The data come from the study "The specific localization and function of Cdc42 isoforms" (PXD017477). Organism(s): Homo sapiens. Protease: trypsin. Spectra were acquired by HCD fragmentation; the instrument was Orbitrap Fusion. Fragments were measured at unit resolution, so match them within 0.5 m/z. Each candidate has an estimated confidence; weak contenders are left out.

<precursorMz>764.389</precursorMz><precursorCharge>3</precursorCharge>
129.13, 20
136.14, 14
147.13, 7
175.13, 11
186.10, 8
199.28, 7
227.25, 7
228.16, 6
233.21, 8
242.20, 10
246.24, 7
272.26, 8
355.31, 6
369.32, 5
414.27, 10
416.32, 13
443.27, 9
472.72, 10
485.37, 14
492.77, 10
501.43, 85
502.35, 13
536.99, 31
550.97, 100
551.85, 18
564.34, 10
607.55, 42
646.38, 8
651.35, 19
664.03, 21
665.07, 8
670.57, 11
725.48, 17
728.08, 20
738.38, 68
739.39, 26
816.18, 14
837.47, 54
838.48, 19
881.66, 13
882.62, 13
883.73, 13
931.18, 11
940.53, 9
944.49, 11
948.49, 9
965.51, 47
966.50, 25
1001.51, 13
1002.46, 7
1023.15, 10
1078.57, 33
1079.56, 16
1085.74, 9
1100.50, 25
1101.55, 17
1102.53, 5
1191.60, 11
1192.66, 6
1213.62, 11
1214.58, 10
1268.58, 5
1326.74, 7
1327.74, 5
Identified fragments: 175.13 [y1] | 355.31 [b3-NH3] | 416.32 [b7^2] | 443.27 [b12^3] | 472.72 [b8^2] | 501.43 [b9^2] | 550.97 [b10^2] | 564.34 [y5] | 607.55 [b11^2] | 651.35 [y6] | 664.03 [b12^2] | 728.08 [b13^2] | 738.38 [y7] | 739.39 [y7 isotope] | 837.47 [y8] | 838.48 [y8 isotope] | 944.49 [b8] | 948.49 [y9-NH3] | 965.51 [y9] | 966.50 [y9 isotope] | 1001.51 [b9] | 1002.46 [b9 isotope] | 1078.57 [y10] | 1079.56 [y10 isotope] | 1100.50 [b10] | 1101.55 [b10 isotope] | 1191.60 [y11] | 1192.66 [y11 isotope] | 1213.62 [b11] | 1214.58 [b11 isotope] | 1326.74 [b12] | 1327.74 [b12 isotope]
Hits:
* NQEHHNALGVILQVSSNSTSR - 99%
Modified residues: none | Formula: C94H155N33O34 | Calculated monoisotopic mass: 2290.1414 Da | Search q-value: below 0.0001 | From protein: Superkiller complex protein 2 (SKIC2, Q15477) | Neutral mass: 2290.145 Da | Order taken from the database: N1-A7, N17-S20